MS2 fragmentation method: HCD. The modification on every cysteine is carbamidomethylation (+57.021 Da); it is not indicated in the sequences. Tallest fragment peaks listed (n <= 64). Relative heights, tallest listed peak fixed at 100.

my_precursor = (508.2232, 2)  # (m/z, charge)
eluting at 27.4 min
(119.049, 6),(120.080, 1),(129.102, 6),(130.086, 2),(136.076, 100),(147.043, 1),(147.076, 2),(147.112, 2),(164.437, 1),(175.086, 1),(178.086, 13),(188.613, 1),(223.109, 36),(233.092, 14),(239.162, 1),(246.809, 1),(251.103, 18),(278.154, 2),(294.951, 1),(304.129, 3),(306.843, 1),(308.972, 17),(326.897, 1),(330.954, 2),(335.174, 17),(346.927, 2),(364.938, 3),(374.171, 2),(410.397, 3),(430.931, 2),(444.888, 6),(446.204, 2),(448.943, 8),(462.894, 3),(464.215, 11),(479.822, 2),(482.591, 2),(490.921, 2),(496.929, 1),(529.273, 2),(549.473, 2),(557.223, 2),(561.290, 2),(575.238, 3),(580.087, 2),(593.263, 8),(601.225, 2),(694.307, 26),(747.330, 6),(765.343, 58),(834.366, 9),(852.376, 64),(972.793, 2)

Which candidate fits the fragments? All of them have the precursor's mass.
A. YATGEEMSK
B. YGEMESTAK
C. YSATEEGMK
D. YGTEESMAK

Best fit: C

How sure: confident, 99%
Assigned peaks:
136.08 imm Y
852.38 y8
765.34 y7
223.11 a2
694.31 y6
251.10 b2
335.17 y3
233.09 b2-H2O
464.22 y4
834.37 y8-H2O
593.26 y5
747.33 y7-H2O
129.10 y1-H2O
304.13 b3-H2O
147.11 y1
446.20 y4-H2O
374.17 y7-H2O^2
278.15 y2
130.09 y1-NH3